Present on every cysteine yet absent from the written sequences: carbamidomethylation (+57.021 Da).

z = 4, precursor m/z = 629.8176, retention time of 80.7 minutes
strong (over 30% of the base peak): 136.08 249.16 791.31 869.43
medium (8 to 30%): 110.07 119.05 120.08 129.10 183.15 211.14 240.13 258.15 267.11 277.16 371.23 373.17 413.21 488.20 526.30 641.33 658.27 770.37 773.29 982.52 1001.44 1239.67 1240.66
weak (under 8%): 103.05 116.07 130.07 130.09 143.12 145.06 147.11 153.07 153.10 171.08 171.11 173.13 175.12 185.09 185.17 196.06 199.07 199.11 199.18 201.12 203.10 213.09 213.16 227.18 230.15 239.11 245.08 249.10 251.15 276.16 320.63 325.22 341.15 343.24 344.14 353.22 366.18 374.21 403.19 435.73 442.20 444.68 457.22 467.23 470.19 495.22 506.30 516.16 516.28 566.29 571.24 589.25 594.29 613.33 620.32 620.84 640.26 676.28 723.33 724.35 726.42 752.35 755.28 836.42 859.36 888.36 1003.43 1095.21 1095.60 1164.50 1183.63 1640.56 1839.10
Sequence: KEDDTSDPLYIGSLIVEDIHEK [confident, 99%]
Elemental formula: C110H174N26O41 | Monoisotopic mass: 2515.2330 Da | Precursor mass error: +3.3 ppm | Source protein: LysM domain-containing protein (HMPREF9195_00644, A0AA87TFU2) | Residues: 47-68 | Measured neutral mass: 2515.241 Da | Residues whose order the peaks leave open: K1-E2, G12-S13
Ions assigned:
147.11,y1
276.16,y2
413.21,y3
526.30,y4
641.33,y5
770.37,y6
869.43,y7
982.52,y8
1095.60,y9
1239.67,y11
620.32,y11^2+
258.15,b2
373.17,b3
488.20,b4
589.25,b5
676.28,b6
791.31,b7
888.36,b8
444.68,b8^2+
1001.44,b9
1164.50,b10
129.10,y1-H2O
130.09,y1-NH3
130.07,y2-NH3^2+
752.35,y6-H2O
240.13,b2-H2O
470.19,b4-H2O
571.24,b5-H2O
658.27,b6-H2O
773.29,b7-H2O
230.15,a2
143.12,int(IG-CO)
145.06,int(GS)
171.11,int(IG)
173.13,int(SL-CO)
183.15,int(PL-CO)
185.09,int(DP-CO)
185.17,int(IV-CO)
199.18,int(LI-CO)
201.12,int(SL)
211.14,int(PL)
213.09,int(DP)
213.16,int(IV)
227.18,int(LI)
239.11,int(HE-CO)
245.08,int(ED)
249.10,int(HE-H2O)
249.16,int(LY-CO)
251.15,int(IH)
267.11,int(HE)
277.16,int(LY)
344.14,int(VED)
366.18,int(DIH)
371.23,int(IGSL)
374.21,int(PLY)
495.22,int(EDIH)
110.07,immonium H
136.08,immonium Y

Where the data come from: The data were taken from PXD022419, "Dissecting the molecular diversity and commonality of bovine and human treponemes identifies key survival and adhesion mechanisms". Enzyme used for proteolysis: trypsin. Instrument of acquisition: Q Exactive.